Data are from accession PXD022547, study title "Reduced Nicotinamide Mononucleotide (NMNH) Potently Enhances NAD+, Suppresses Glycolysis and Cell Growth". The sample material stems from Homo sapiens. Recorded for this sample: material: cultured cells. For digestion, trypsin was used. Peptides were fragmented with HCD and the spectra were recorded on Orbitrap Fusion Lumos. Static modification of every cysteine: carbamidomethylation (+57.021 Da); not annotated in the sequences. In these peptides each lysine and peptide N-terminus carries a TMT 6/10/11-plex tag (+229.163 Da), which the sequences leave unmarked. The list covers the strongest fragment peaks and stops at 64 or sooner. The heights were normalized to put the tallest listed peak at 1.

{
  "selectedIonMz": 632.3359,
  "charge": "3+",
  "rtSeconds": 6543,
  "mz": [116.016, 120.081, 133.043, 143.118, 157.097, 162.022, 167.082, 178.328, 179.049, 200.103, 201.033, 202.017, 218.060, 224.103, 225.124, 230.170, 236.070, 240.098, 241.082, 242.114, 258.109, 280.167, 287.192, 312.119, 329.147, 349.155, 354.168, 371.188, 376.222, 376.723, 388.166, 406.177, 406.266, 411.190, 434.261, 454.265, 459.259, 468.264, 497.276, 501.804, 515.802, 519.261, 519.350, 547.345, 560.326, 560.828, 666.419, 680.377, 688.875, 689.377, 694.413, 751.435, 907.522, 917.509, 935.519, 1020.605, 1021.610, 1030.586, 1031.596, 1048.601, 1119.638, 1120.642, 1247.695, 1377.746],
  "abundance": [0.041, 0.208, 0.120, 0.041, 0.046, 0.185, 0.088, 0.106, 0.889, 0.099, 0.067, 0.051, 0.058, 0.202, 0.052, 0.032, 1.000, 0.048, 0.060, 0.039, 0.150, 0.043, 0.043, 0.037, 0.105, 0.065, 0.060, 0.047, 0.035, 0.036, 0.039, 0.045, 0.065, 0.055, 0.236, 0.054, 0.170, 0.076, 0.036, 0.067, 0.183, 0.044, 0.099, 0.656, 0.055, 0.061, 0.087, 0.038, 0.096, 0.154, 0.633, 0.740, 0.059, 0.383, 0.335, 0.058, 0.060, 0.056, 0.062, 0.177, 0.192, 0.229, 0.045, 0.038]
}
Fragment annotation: 179.049: y1 +C; 236.070: y2 +G; 349.155: y3 +L; 406.177: y4 +G; 519.261: y5 +L; 287.192: b1 +G; 434.261: b2 +F; 547.345: b3 +L; 694.413: b4 +F; 751.435: b5 +G; 935.519: b7 +PS; 1048.601: b8 +L; 1119.638: b9 +A; 1247.695: b10 +Q; 218.060: y2-H2O; 388.166: y4-H2O; 917.509: b7-H2O; 1030.586: b8-H2O; 406.266: a2; 519.350: a3; 666.419: a4; 907.522: a7; 1020.605: a8; 200.103: int. AQ; 224.103: int. GPS-H2O; 240.098: int. QE-H2O; 242.114: int. GPS; 258.109: int. QE; 329.147: int. AQE; 120.081: imm F; 133.043: imm C(cam); 230.170: cleaved tag; 1021.610: a8 isotope; 1031.596: b8-H2O isotope; 1120.642: b9 isotope
Rank 1: GFLFGPSLAQELGLGC [99%]
Matched intensity: 78%
Backbone bonds with an ion: 14 of 15
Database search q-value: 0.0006
Source protein: Adenine phosphoribosyltransferase (APRT, P07741)
Residues: 68-83
Species: Homo sapiens
Precursor neutral mass: 1893.986 Da
Peptide ends: one end was not made by the enzyme